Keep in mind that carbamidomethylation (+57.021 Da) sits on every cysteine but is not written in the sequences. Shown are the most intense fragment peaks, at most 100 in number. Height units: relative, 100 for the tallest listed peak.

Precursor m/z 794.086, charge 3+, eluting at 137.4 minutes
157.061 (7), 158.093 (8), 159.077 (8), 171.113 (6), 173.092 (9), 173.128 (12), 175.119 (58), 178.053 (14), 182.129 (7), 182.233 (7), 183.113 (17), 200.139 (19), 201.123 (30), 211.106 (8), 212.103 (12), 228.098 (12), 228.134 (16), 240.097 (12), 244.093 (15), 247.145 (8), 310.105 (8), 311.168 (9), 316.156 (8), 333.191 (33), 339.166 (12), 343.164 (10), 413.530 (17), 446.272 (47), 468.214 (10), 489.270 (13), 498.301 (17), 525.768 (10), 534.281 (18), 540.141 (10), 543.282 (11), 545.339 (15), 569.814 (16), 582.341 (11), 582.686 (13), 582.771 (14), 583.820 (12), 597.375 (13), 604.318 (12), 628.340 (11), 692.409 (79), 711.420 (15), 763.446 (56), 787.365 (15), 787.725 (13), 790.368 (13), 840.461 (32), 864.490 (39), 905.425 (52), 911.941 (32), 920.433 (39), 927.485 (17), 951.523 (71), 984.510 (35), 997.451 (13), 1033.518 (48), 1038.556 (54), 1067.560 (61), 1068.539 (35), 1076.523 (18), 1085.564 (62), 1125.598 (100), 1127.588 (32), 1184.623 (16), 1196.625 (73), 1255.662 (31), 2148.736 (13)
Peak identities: y1 at 175.119, y3 at 333.191, y4 at 446.272, y5 at 545.339, y6 at 692.409, y7 at 763.446, y8 at 864.490, y9 at 951.523, y10 at 1038.556, y11 at 1125.598, y12 at 1196.625, b4 at 498.301, b5 at 597.375, b6 at 711.420, b7 at 840.461, b8 at 927.485, b9 at 984.510, b10 at 1085.564, b10 2+ at 543.282, b11 at 1184.623, b12 at 1255.662, b12 2+ at 628.340, y1-NH3 at 158.093, y3-NH3 at 316.156, b10-H2O at 1067.560, b10-NH3 at 1068.539, b10-H2O 2+ at 534.281, b11-H2O 2+ at 583.820, internal GT at 159.077, internal VA at 171.113, internal TA at 173.092, internal TV-CO at 173.128, internal TV-H2O at 183.113, internal TV at 201.123, internal NE at 244.093, internal FV at 247.145
Top candidate: VRIEVNESGTVASSSTAFVISAR (confidence 99%)
Elemental formula: C101H170N30O36
Calculated mass: 2379.2394 Da
Explained intensity: 67%
Backbone bonds with an ion: 18 of 22
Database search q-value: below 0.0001
Protein match: Plasminogen activator inhibitor 1 (Serpine1, P22777)
Location: 347-369
Taxon: Mus musculus
Measured neutral mass: 2379.236 Da

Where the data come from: The sample originates from Mus musculus. Conditions of this sample: strain: conditionally immortalized mouse podocyte line; material: differentiated podocytes (cultured cells); treatment: dasatinib; dose: 2 µM; time: 1 h treatment; extract: phosphotyrosine immunoprecipitation, in-gel trypsin digest. Proteolysis was carried out with trypsin. Instrument | Q Exactive.